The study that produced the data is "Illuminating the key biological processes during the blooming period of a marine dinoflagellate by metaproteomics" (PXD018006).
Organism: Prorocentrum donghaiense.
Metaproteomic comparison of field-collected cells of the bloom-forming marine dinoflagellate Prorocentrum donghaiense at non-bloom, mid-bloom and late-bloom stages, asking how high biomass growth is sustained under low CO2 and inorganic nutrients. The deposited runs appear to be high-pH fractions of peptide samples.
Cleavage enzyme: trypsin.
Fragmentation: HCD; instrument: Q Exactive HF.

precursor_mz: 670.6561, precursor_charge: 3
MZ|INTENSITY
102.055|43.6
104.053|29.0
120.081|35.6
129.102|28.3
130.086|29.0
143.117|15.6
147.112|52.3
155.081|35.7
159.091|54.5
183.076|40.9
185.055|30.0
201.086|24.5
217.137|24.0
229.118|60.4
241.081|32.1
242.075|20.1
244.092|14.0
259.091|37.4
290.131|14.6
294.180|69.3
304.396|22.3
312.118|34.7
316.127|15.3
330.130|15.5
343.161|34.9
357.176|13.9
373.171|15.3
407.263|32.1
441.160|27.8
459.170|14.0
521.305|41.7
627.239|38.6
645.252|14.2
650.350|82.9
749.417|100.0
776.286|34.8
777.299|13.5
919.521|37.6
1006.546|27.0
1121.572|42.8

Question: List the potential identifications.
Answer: {"EAEEWMIDSGLVENLFK": "confident, 99%"}

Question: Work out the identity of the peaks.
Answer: [(147.112, "y1"), (294.180, "y2"), (407.263, "y3"), (521.305, "y4"), (650.350, "y5"), (749.417, "y6"), (919.521, "y8"), (1006.546, "y9"), (1121.572, "y10"), (201.086, "b2"), (330.130, "b3"), (459.170, "b4"), (645.252, "b5"), (776.286, "b6"), (129.102, "y1-H2O"), (130.086, "y1-NH3"), (183.076, "b2-H2O"), (312.118, "b3-H2O"), (441.160, "b4-H2O"), (627.239, "b5-H2O"), (102.055, "a1"), (229.118, "int. ID"), (241.081, "int. EE-H2O"), (244.092, "int. EN"), (259.091, "int. EE"), (316.127, "int. EW"), (343.161, "int. VEN"), (357.176, "int. ENL"), (373.171, "int. IDSG"), (104.053, "immonium M"), (120.081, "immonium F"), (159.091, "immonium W")]

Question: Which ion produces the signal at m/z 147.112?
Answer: The peak at m/z 147.112 is the ion y1, which here means the last residue (K), charge 1+.